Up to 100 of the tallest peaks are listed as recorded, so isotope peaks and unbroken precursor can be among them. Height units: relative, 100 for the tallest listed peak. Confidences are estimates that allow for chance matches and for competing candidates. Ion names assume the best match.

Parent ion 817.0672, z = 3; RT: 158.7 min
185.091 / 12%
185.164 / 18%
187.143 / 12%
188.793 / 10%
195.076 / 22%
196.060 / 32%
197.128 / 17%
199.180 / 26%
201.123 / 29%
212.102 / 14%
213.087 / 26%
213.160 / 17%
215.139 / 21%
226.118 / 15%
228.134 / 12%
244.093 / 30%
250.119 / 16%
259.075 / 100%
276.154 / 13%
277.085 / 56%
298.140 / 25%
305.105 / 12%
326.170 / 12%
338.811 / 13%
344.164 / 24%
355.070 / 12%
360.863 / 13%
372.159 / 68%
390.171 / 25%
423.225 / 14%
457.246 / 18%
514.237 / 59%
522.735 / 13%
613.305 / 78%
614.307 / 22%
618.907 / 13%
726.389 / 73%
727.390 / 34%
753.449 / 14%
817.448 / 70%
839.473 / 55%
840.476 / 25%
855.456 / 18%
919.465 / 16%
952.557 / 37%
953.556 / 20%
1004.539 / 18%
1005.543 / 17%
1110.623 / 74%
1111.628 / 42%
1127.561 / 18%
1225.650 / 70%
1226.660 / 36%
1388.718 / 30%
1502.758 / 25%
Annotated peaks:
y(4): 514.237
y(5): 613.305
y(6): 726.389
y(7): 839.473
y(8): 952.557
y(10): 1110.623
y(11): 1225.650
y(12): 1388.718
y(13): 1502.758
b(2): 277.085
b(3): 390.171
b(2)-CH4SO: 213.087
b(2)-H2O: 259.075
b(3)-CH4SO: 326.170
b(3)-H2O: 372.159
int. IV-CO: 185.164
int. TL-CO: 187.143
int. TL-H2O: 197.128
int. SL: 201.123
int. IV: 213.160
int. TL: 215.139
int. EN: 244.093
y(5) iso1: 614.307
y(6) iso1: 727.390
y(7) iso1: 840.476
y(8) iso1: 953.556
y(10) iso1: 1111.628
y(11) iso1: 1226.660
Shortlist:
* EM[Oxidation]LIDSLENYDGTLLIVSHDR | almost certain, 99%
Mods: oxidation on M2
Molecular formula: C105H169N27O38S
Calculated monoisotopic mass: 2448.1843 Da
Error: -1.8 ppm
Intensity explained: 69%
Backbone bonds with an ion: 11 of 20
From protein: ABC transporter, ATP-binding protein (CT0375, Q8KFF2)
Location: 495-515

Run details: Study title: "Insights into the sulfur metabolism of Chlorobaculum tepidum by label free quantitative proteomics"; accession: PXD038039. The sample was taken from Chlorobaculum tepidum TLS. Recorded for this sample: material: whole cell lysate; time: 20 hours post incubation. The proteins underwent trypsin digestion. Precursors were fragmented using HCD.